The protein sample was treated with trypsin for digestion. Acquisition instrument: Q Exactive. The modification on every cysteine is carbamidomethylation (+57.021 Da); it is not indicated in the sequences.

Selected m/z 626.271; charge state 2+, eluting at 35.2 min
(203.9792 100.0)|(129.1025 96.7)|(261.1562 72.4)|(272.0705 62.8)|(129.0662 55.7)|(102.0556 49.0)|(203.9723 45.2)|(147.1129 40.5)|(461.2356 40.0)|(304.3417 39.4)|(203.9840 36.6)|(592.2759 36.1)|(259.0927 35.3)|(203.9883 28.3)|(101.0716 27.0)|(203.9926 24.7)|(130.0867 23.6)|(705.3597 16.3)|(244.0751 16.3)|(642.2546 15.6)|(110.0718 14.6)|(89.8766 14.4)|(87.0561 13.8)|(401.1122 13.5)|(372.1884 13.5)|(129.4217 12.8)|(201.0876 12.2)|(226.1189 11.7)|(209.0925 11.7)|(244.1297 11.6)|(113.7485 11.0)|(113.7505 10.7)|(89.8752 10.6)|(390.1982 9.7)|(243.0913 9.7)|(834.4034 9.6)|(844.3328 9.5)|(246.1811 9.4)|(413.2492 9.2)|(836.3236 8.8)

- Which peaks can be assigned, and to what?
  N immonium 87.06
a1 101.07
E immonium 102.06
y1-H2O 129.10
y1-NH3 130.09
y1 147.11
y2-NH3 244.13
y2 261.16
b2-NH3 272.07
y3-H2O 372.19
y3 390.20
b3-NH3 401.11
y4 461.24
y5 592.28
b5-H2O 642.25
y6 705.36
y7 834.40
b7-H2O 844.33

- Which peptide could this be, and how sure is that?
  QCEELMAENK
Confidence: very high, 99%